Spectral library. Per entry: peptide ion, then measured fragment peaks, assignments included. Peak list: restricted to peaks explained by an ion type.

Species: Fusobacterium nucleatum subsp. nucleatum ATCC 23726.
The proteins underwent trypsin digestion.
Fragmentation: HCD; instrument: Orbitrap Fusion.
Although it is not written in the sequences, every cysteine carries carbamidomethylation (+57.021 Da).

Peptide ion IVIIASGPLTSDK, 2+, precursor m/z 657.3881
<peak mz="213.160" i="100"/> b2
<peak mz="185.165" i="67"/> a2
<peak mz="875.449" i="62"/> y9
<peak mz="804.412" i="37"/> y8
<peak mz="988.533" i="32"/> y10
<peak mz="326.245" i="28"/> b3
<peak mz="199.181" i="27"/> int. II-28
<peak mz="717.380" i="26"/> y7
<peak mz="450.221" i="24"/> y4
<peak mz="129.102" i="24"/> y1-18
<peak mz="660.358" i="20"/> y6
<peak mz="1101.617" i="17"/> y11
<peak mz="227.176" i="13"/> int. II
<peak mz="349.173" i="12"/> y3
<peak mz="147.113" i="12"/> y1
<peak mz="130.086" i="7"/> y1-17
<peak mz="857.437" i="7"/> y9-18
<peak mz="298.213" i="6"/> int. IIA
<peak mz="244.130" i="6"/> y2-18
How sure: 0.99

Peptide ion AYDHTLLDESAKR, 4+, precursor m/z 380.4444
<peak mz="175.119" i="100"/> y1
<peak mz="136.076" i="75"/> imm(Y)
<peak mz="215.139" i="71"/> int. TL
<peak mz="461.284" i="41"/> y4
<peak mz="253.094" i="33"/> int. DH
<peak mz="705.353" i="29"/> y6
<peak mz="590.326" i="26"/> y5
<peak mz="374.252" i="20"/> y3
<peak mz="187.144" i="20"/> int. TL-28
<peak mz="207.113" i="17"/> a2
<peak mz="336.131" i="16"/> int. DHT-18
<peak mz="303.215" i="15"/> y2
<peak mz="354.141" i="14"/> int. DHT
<peak mz="286.662" i="13"/> y5-18(2+)
<peak mz="572.315" i="12"/> y5-18
<peak mz="818.437" i="12"/> y7
<peak mz="158.092" i="11"/> y1-17
<peak mz="197.129" i="10"/> int. TL-18
<peak mz="239.114" i="10"/> int. HT
<peak mz="286.188" i="10"/> y2-17
<peak mz="229.118" i="10"/> int. LD
<peak mz="231.145" i="9"/> y4(2+)
<peak mz="517.205" i="9"/> int. YDHT
<peak mz="416.157" i="9"/> int. YDH
<peak mz="201.124" i="7"/> int. LD-28
How sure: 0.99